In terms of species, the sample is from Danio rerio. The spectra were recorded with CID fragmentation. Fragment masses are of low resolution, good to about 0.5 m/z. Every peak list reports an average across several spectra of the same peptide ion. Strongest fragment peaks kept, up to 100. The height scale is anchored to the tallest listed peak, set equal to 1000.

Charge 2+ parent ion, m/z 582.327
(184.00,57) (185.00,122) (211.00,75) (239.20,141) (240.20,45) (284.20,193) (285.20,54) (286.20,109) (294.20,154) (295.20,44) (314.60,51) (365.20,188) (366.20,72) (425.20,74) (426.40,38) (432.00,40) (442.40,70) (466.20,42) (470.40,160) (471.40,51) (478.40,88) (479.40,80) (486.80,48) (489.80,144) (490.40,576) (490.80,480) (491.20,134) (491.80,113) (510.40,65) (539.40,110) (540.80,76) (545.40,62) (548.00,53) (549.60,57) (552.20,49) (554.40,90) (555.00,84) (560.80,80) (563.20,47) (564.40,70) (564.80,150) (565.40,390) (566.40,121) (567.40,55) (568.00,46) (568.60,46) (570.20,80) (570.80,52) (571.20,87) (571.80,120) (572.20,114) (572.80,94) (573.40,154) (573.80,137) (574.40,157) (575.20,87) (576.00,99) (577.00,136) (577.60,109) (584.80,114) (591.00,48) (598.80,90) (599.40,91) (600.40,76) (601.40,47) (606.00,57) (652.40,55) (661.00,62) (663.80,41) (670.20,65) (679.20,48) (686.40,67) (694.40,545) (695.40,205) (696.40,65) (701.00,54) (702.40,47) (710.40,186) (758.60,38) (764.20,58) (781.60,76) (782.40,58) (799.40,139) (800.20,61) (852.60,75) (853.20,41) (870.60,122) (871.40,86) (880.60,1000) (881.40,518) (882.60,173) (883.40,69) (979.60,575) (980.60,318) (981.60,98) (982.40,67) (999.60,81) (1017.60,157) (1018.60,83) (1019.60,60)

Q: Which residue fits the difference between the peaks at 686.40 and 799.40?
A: Subtraction gives 113.00, which matches the residue mass of leucine or isoleucine (L/I) (113.08).

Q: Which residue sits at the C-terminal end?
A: Lysine, symbol K.

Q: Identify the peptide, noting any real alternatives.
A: ALVWESLAFK
Confidence: 99%

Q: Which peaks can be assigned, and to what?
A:
284.20,b3
294.20,y2
365.20,y3
442.40,a4
470.40,b4
471.40,b4+i
478.40,y4
490.40,y8^2
565.40,y5
566.40,y5+i
573.40,precursor-18^2
599.40,b5
686.40,b6
694.40,y6
695.40,y6+i
799.40,b7
870.60,b8
871.40,b8+i
880.60,y7
881.40,y7+i
979.60,y8
980.60,y8+i
999.60,b9-18
1017.60,b9
1018.60,b9+i

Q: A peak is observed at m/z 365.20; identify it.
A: The ion y3 gives the peak at m/z 365.20; it corresponds to the last 3 residues (AFK), charge 1+.

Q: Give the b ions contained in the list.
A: b3, b4, b5, b6, b7, b8 and b9.